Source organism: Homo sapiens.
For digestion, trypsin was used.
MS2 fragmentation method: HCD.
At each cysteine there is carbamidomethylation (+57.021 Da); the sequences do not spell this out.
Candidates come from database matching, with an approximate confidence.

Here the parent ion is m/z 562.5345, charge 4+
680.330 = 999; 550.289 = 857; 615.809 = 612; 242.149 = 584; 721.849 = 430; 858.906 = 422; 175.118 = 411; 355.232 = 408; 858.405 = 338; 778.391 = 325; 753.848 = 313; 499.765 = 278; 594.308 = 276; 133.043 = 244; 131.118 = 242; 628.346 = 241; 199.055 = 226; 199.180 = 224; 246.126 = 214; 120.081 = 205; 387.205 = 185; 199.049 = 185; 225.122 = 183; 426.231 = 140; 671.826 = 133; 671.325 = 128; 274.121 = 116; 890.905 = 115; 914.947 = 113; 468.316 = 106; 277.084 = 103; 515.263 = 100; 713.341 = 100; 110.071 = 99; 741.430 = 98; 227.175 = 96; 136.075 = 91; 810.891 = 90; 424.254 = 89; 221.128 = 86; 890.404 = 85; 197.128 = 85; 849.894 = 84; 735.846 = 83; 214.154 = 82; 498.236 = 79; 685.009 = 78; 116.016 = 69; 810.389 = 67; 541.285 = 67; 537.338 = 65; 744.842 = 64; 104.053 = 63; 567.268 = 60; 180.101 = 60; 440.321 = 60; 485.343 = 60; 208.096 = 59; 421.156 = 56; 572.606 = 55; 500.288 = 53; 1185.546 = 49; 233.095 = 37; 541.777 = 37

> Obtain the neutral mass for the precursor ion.
2246.109 Da, where the mass equals 4 times (m/z − 1.00728).

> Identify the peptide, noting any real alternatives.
{"IQLLCLM(+15.99)EMTFTRPANHR": 0.99}

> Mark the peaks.
y(1) (175.12); y(5) (594.31); y(7)++ (426.23); y(8)++ (499.77); y(9)++ (550.29); y(10)++ (615.81); y(11)++ (680.33); y(12)++ (753.85); y(13)++ (810.39); y(14)++ (890.40); b(2) (242.15); b(3) (355.23); b(4) (468.32); b(5) (628.35); b(6) (741.43); y(9)-H2O++ (541.29); y(9)-NH3++ (541.78); y(11)-H2O++ (671.33); y(12)-CH4SO++ (721.85); y(12)-H2O++ (744.84); y(13)-CH4SO++ (778.39); y(14)-CH4SO++ (858.41); b(2)-NH3 (225.12); a(2) (214.15); a(4) (440.32); int. LL-CO (199.18); int. LL (227.18); int. MT (233.10); int. LC-CO (246.13); int. LC (274.12); int. M(+15.99)E (277.08); int. LLC (387.21); int. CLM(+15.99) (421.16); int. LLCL (500.29); int. QLLC (515.26); imm M (104.05); imm H (110.07); imm F (120.08); imm C(cam) (133.04); y(11)-H2O++ 13C (671.83); y(13)++ 13C (810.89); y(14)-CH4SO++ 13C (858.91); y(14)++ 13C (890.91)